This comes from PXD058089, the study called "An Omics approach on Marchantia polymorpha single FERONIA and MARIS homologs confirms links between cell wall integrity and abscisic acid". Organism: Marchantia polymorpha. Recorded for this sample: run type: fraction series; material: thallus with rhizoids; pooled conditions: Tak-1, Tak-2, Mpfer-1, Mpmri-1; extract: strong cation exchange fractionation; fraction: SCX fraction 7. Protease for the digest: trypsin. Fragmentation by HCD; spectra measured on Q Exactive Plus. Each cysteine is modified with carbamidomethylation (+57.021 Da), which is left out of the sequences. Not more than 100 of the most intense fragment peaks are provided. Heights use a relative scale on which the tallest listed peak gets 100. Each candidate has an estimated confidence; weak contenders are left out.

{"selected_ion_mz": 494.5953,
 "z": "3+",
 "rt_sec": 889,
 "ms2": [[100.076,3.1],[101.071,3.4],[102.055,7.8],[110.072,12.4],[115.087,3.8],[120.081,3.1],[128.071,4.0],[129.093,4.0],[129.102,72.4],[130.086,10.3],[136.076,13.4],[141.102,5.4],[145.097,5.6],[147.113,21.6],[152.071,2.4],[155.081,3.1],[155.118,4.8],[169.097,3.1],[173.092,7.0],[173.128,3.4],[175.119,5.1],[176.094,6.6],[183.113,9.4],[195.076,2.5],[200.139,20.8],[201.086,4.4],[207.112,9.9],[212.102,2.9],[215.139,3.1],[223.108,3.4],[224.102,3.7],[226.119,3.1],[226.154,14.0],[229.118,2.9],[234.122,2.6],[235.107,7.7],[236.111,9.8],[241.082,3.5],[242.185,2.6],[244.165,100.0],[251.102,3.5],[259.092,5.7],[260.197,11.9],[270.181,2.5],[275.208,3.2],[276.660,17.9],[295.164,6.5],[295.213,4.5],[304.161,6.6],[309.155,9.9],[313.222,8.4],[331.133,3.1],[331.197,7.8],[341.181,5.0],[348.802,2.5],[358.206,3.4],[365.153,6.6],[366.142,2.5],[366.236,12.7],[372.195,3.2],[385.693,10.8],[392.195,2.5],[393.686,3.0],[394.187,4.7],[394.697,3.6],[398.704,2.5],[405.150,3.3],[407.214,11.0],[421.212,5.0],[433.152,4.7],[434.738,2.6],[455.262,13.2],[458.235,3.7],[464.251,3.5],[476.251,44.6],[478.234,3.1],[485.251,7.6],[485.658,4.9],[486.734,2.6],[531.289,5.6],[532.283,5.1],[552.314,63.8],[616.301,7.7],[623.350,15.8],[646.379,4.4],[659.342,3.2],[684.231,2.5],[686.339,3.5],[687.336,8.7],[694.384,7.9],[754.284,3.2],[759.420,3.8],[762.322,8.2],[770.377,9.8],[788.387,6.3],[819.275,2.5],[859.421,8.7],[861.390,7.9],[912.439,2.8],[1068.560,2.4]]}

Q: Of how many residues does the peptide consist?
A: Number of residues: 16.

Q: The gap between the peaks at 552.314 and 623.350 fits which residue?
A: The separation is 71.036, consistent with alanine (A) at residue mass 71.037.

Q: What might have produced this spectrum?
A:
#1 KSSQAGGATAAPPNPK [high, 99%]

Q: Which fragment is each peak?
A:
ion	m/z
immonium Q	101.071
y1-H2O	129.102
y1-NH3	130.086
y1	147.113
b4-H2O++	207.112
y2-H2O	226.154
y2	244.165
y5++	276.660
internal PPN	309.155
y3-NH3	341.181
y3	358.206
b9-H2O++	385.693
b9++	394.697
b10-H2O++	421.212
y4	455.262
y5	552.314
b7	616.301
y6	623.350
a8	659.342
b8	687.336
y7	694.384
b9-H2O	770.377
b9	788.387
b10	859.421
b11-H2O	912.439